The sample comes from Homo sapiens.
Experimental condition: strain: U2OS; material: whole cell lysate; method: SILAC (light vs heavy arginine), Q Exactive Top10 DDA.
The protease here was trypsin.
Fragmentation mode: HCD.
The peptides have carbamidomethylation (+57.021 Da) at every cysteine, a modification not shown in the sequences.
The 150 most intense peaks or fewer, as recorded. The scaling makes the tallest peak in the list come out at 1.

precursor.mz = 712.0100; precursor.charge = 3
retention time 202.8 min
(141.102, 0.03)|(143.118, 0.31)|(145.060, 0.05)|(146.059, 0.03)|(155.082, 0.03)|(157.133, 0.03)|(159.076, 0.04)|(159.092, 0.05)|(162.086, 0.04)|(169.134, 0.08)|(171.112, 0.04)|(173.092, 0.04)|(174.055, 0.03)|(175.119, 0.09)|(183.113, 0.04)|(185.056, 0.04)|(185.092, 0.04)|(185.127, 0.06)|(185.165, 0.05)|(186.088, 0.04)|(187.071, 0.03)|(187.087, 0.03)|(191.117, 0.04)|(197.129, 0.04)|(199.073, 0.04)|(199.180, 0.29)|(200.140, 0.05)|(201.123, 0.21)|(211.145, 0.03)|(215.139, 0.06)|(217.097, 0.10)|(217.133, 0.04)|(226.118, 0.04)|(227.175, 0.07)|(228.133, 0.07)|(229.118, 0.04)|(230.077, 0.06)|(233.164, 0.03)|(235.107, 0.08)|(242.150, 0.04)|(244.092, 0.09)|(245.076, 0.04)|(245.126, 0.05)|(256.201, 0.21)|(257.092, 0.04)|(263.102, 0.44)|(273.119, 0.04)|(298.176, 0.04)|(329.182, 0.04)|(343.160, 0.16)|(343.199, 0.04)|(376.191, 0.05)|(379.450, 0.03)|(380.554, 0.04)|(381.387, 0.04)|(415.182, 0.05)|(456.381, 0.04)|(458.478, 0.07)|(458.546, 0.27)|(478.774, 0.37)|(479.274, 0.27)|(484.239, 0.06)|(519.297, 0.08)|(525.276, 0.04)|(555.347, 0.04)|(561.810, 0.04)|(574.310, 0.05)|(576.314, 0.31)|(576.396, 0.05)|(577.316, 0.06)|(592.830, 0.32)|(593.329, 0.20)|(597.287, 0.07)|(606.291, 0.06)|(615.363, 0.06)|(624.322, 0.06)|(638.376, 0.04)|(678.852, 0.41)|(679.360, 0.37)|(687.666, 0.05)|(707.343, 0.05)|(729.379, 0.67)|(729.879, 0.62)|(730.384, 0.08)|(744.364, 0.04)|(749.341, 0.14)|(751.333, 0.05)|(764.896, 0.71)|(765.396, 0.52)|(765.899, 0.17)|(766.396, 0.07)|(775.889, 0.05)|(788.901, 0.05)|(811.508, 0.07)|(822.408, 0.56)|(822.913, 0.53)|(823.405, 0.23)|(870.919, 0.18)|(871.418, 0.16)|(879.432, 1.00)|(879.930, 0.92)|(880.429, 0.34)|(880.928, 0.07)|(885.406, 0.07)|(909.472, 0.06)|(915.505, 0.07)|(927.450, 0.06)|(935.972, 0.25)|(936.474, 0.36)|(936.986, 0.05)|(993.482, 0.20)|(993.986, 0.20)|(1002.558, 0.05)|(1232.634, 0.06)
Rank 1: FDINDATGDLDANRPVPFR via the M+1 peak (prob. 0.85)
Molecular formula: C93H141N27O31
Cleavages seen: 11 of 18
Source protein: Transformation/transcription domain-associated protein (TRRAP, Q9Y4A5)
Location: 3712-3730
Taxon: Homo sapiens
Order taken from the database: G8-D9, L10-D11, A12-R14, P15-F18
Peak assignments: 175.119 y1, 615.363 y5, 478.774 y8²⁺, 592.830 y10²⁺, 678.852 y12²⁺, 729.379 y13²⁺, 764.896 y14²⁺, 822.408 y15²⁺, 879.432 y16²⁺, 935.972 y17²⁺, 624.322 y17³⁺, 993.482 y18²⁺, 263.102 b2, 376.191 b3, 870.919 y16-NH3²⁺, 927.450 y17-NH3²⁺, 751.333 b14-NH3²⁺, 235.107 a2, 155.082 int AT-H2O, 159.076 int TG, 169.134 int PV-CO, 173.092 int AT, 186.088 int AN, 187.071 int DA, 197.129 int PV, 200.140 int IN-CO, 201.123 int DI-CO, 217.133 int PF-CO, 228.133 int IN, 229.118 int DI, 230.077 int ND, 245.126 int PF, 343.160 int DIN, 415.182 int DLDA, 479.274 y8²⁺ iso1, 593.329 y10²⁺ iso1, 679.360 y12²⁺ iso1, 729.879 y13²⁺ iso1, 730.384 y13²⁺ iso2, 765.396 y14²⁺ iso1, 765.899 y14²⁺ iso2, 766.396 y14²⁺ iso3, 822.913 y15²⁺ iso1, 871.418 y16-NH3²⁺ iso1, 879.930 y16²⁺ iso1, 880.429 y16²⁺ iso2, 880.928 y16²⁺ iso3, 936.474 y17²⁺ iso1, 993.986 y18²⁺ iso1